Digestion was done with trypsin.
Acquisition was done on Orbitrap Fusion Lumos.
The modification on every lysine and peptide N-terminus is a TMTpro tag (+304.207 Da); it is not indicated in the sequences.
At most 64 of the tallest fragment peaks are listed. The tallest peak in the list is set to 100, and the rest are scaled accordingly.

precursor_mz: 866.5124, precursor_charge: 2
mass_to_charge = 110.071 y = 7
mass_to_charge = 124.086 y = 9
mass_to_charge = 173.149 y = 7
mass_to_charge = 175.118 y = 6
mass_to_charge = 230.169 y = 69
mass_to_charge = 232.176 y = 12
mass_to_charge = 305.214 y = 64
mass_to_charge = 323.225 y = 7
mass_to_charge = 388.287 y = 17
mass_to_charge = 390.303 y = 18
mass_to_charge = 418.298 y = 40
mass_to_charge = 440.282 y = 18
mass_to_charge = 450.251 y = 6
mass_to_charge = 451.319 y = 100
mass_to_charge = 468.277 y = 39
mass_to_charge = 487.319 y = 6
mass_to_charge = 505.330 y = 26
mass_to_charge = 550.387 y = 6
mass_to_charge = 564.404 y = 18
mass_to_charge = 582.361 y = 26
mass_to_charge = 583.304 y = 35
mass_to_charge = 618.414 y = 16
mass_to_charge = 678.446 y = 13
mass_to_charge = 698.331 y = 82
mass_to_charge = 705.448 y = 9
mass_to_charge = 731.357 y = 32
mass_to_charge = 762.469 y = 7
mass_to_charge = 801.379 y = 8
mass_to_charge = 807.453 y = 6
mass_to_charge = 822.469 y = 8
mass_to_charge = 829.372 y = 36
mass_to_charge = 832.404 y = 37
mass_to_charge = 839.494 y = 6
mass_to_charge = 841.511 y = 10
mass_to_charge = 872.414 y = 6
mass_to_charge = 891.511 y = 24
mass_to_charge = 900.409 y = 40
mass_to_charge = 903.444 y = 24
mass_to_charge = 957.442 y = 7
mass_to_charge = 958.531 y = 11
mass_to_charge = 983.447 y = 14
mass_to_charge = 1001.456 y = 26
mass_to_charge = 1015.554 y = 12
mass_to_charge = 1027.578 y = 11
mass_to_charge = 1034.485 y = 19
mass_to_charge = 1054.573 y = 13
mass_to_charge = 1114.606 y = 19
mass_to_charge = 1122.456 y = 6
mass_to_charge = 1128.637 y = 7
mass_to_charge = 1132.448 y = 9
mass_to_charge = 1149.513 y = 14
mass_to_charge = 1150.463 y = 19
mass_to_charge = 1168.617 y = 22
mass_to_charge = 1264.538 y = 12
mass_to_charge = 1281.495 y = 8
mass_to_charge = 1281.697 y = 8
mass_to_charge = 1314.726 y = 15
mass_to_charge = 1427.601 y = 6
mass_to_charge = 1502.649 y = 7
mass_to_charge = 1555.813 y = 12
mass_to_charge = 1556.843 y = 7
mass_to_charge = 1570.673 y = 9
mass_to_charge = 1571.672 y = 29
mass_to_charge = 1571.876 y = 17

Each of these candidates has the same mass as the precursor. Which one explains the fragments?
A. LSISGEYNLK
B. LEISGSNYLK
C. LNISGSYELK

Option: A; peptide: LSISGEYNLK. Matched b and y fragment ions: 16 for A, 8 for B and 6 for C.

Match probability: 0.99
Ion assignments: y1 = 451.319 | y2 = 564.404 | y3 = 678.446 | y4 = 841.511 | y6 = 1027.578 | y7 = 1114.606 | y9 = 1314.726 | b1 = 418.298 | b2 = 505.330 | b3 = 618.414 | b4 = 705.448 | b5 = 762.469 | b6 = 891.511 | b7 = 1054.573 | b8 = 1168.617 | b9 = 1281.697 | b2-18 = 487.319 | a1 = 390.303 | intact tag = 305.214